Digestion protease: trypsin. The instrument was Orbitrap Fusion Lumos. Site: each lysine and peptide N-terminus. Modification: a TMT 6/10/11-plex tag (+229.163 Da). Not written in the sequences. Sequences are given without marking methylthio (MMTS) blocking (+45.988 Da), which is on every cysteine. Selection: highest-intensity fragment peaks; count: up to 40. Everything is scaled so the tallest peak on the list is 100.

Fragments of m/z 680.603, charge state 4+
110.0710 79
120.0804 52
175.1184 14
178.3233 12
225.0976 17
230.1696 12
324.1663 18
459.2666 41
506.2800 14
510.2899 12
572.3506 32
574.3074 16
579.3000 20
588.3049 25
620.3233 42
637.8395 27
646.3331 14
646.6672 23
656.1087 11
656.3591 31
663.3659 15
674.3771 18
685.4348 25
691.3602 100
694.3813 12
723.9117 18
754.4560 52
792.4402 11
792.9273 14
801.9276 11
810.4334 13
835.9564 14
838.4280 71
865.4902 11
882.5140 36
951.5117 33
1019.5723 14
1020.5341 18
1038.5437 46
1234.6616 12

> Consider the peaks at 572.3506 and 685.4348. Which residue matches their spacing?
A difference of 113.0842 is observed; it matches leucine or isoleucine (L/I), residue mass 113.0841.

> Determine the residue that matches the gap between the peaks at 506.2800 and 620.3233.
The spacing of 114.0433 matches asparagine (N), whose residue mass is 114.0429.

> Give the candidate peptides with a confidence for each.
{"FENAFLSHVISQHQS(ph)LLGNIR": "firm"}

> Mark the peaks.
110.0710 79 imm. H
120.0804 52 imm. F
175.1184 14 y1
178.3233 12 none
225.0976 17 int. SH
230.1696 12 intact tag
324.1663 18 int. SHV
459.2666 41 y4
506.2800 14 b2
510.2899 12 y9-H3PO4^2
572.3506 32 y5
574.3074 16 none
579.3000 20 b8-H2O^2
588.3049 25 b8^2
620.3233 42 b3
637.8395 27 b9^2
646.3331 14 none
646.6672 23 none
656.1087 11 precursor-H3PO4^4
656.3591 31 precursor-H3PO4^4 13C
663.3659 15 a4
674.3771 18 y12-H3PO4^2
685.4348 25 y6
691.3602 100 b4
694.3813 12 b10^2
723.9117 18 y13-H3PO4^2
754.4560 52 y7-H3PO4
792.4402 11 y14-H3PO4^2
792.9273 14 b12-H2O^2
801.9276 11 b12^2
810.4334 13 a5
835.9564 14 y15-H3PO4^2
838.4280 71 b5
865.4902 11 none
882.5140 36 y8-H3PO4
951.5117 33 b6
1019.5723 14 y9-H3PO4
1020.5341 18 b7-H2O
1038.5437 46 b7
1234.6616 12 y11-H3PO4

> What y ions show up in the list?
y1, y4, y5 and y6.